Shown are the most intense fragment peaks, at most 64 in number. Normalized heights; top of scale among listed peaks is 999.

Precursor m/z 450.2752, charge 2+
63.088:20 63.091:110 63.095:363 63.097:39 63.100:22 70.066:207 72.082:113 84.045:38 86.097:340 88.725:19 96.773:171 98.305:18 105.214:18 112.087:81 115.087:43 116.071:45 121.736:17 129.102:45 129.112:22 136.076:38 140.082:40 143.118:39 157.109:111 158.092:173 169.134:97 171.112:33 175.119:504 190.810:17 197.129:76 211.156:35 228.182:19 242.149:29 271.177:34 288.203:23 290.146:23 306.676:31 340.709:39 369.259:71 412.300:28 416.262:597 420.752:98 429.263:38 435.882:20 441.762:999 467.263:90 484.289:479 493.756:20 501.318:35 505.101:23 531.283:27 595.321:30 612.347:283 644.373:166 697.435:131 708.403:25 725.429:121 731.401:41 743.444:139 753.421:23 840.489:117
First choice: RVLDQIR (90%); alternatively RVLDQLR (10%)
Leucine and isoleucine cannot be told apart here.
Elemental formula: C38H70N14O11; Neutral mass: 898.536 Da; Residues whose order the peaks leave open: none
Interpreted peaks, taking the likeliest candidate:
63.088 20 ?
63.091 110 ?
63.095 363 ?
63.097 39 ?
63.100 22 ?
70.066 207 ?
72.082 113 imm V
84.045 38 imm Q-NH3
86.097 340 imm L/I
88.725 19 ?
96.773 171 ?
98.305 18 ?
105.214 18 ?
112.087 81 imm R-NH3
115.087 43 ?
116.071 45 ?
121.736 17 ?
129.102 45 ?
129.112 22 a1
136.076 38 ?
140.082 40 ?
143.118 39 ?
157.109 111 y1-H2O
158.092 173 y1-NH3
169.134 97 ?
171.112 33 ?
175.119 504 y1
190.810 17 ?
197.129 76 ?
211.156 35 ?
228.182 19 a2
242.149 29 int QI
271.177 34 y2-NH3
288.203 23 y2
290.146 23 ?
306.676 31 b5^2
340.709 39 ?
369.259 71 b3
412.300 28 ?
416.262 597 y3
420.752 98 ?
429.263 38 ?
435.882 20 ?
441.762 999 parent-NH3^2
467.263 90 b4-NH3
484.289 479 b4
493.756 20 ?
501.318 35 ?
505.101 23 ?
531.283 27 y4
595.321 30 b5-NH3
612.347 283 b5
644.373 166 y5
697.435 131 a6
708.403 25 b6-NH3
725.429 121 b6
731.401 41 ?
743.444 139 y6
753.421 23 ?
840.489 117 ?

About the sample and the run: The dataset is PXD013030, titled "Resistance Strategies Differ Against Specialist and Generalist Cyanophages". Experimental condition: organism: Synechococcus; treatment: cyanophage infection. enzyme=trypsin. Recorded with HCD fragmentation (instrument: Q Exactive).